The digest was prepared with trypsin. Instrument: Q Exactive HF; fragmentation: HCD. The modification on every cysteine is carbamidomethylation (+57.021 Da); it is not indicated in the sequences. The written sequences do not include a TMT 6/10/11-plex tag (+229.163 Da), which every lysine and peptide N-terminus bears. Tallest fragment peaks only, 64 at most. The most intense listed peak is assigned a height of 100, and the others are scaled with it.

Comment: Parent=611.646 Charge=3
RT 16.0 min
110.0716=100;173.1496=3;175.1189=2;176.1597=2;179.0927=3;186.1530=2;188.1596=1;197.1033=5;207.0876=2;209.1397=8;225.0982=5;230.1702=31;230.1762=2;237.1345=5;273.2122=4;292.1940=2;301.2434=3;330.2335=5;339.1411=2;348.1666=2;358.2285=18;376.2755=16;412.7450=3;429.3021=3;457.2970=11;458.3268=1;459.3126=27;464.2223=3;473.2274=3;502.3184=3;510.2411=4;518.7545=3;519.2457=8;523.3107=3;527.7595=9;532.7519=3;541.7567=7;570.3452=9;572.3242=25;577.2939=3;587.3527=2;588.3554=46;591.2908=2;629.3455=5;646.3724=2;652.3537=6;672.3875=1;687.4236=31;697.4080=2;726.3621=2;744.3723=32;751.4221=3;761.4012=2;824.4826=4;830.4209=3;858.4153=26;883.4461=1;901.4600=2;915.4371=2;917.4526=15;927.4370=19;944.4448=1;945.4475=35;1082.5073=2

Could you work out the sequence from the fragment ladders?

The precursor appears at m/z 611.646 with charge 3+; its neutral mass is 1831.916 Da.

y ladder as read from the C-terminus, with water plus a proton (19.018) as the base:
y1 376.2755: +357.2577 = K(+229.16)
y2 523.3107: +147.0352 = M(+15.99)
y3 652.3537: +129.0430 = E
y4 751.4221: +99.0684 = V
Remainder from the last y ion to MH+: 1081.50 = an unread stretch

b series, read from the N-terminus, starting from a proton (1.007):
b1 358.2285: +357.2212 = Q with the terminal +229.16
b2 457.2970: +99.0685 = V
b3 572.3242: +115.0272 = D
b4 629.3455: +57.0213 = G
b5 744.3723: +115.0268 = D
b6 858.4153: +114.0430 = N
b7 945.4475: +87.0322 = S
b8 1082.5073: +137.0598 = H

The peptide assignment is QVDGDNSHVEM[Oxidation]K, for which the calculated mass is 1831.914 Da.

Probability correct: 99%
Peak labels: 110.0716 = Imm-H | 588.3554 = y3-CH4SO | 945.4475 = b7 | 744.3723 = b5 | 230.1702 = cleaved tag | 687.4236 = y4-CH4SO | 459.3126 = y2-CH4SO | 858.4153 = b6 | 572.3242 = b3 | 927.4370 = b7-H2O | 358.2285 = b1 | 376.2755 = y1 | 917.4526 = a7 | 457.2970 = b2 | 209.1397 = int(HV-CO) | 541.7567 = b8++ | 652.3537 = y3 | 330.2335 = a1 | 225.0982 = int(SH) | 629.3455 = b4 | 237.1345 = int(HV) | 197.1033 = int(SH-CO) | 824.4826 = y5-CH4SO | 830.4209 = a6 | 532.7519 = b8-H2O++ | 429.3021 = a2 | 751.4221 = y4 | 523.3107 = y2 | 591.2908 = b9++ | 207.0876 = int(SH-H2O) | 339.1411 = int(NSH) | 726.3621 = b5-H2O | 1082.5073 = b8